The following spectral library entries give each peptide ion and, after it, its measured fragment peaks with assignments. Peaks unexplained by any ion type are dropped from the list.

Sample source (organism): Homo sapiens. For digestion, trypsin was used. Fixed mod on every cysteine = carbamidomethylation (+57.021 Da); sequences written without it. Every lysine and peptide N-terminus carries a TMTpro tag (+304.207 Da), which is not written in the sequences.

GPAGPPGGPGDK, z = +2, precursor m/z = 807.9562
1164.5980 [13%] = b11
1085.5869 [17%] = y9
1028.5665 [53%] = y8
931.5146 [22%] = y7
834.4627 [14%] = y6
777.4407 [21%] = y5
720.4214 [32%] = y4
587.3470 [47%] = b4
530.3248 [38%] = b3
514.7874 [17%] = y8^2
502.3295 [22%] = a3
481.2042 [18%] = internal PGGPGD
451.3189 [100%] = y1
362.2348 [73%] = b1
305.2136 [53%] = tag ion
Conf.: 0.99